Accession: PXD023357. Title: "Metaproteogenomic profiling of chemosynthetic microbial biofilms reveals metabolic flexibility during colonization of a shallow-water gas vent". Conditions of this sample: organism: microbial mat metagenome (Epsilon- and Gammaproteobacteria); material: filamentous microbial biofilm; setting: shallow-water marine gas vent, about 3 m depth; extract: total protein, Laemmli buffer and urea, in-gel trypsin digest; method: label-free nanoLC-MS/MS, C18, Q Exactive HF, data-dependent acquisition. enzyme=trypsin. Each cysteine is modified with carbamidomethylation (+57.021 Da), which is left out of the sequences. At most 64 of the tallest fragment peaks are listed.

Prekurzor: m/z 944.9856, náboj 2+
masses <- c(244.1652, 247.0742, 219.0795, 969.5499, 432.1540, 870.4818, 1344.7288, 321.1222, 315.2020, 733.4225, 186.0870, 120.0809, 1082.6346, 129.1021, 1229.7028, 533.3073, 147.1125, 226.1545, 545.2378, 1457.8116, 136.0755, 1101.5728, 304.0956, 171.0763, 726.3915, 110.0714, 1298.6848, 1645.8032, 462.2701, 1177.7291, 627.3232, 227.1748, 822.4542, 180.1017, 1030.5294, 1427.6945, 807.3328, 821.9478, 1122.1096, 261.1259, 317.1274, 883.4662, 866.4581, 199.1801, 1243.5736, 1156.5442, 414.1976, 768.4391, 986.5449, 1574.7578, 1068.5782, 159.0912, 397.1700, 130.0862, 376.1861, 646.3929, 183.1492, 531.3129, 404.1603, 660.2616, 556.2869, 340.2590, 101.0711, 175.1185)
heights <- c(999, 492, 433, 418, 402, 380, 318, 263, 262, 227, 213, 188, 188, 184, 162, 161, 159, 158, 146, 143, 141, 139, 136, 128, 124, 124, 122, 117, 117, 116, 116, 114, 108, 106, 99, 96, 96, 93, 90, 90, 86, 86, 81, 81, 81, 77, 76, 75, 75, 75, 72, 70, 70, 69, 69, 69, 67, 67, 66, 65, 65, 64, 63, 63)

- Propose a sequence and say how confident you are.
  DMGQIDFIVHSIAFAPK (near certain)

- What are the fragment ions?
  {"147.1125": "y1", "244.1652": "y2", "315.2020": "y3", "462.2701": "y4", "533.3073": "y5", "646.3929": "y6", "733.4225": "y7", "870.4818": "y8", "969.5499": "y9", "1082.6346": "y10", "1229.7028": "y11", "1344.7288": "y12", "1457.8116": "y13", "821.9478": "y15++", "247.0742": "b2", "304.0956": "b3", "432.1540": "b4", "545.2378": "b5", "660.2616": "b6", "807.3328": "b7", "1156.5442": "b10", "1243.5736": "b11", "1427.6945": "b13", "1574.7578": "b14", "1645.8032": "b15", "129.1021": "y1-H2O", "130.0862": "y1-NH3", "226.1545": "y2-H2O", "219.0795": "a2", "404.1603": "a4", "186.0870": "internal-GQ", "317.1274": "internal-MGQ", "376.1861": "internal-IDF", "414.1976": "internal-GQID", "101.0711": "imm Q", "110.0714": "imm H", "120.0809": "imm F", "822.4542": "y15++ iso1"}

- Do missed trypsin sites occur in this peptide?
  It has none.

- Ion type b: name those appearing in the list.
  b2, b3, b4, b5, b6, b7, b10, b11, b13, b14 and b15.

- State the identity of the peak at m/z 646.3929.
  m/z 646.3929, ion y6, the last 6 residues (IAFAPK), charge 1+.

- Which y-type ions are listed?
  y1, y2, y3, y4, y5, y6, y7, y8, y9, y10, y11, y12, y13 and y15.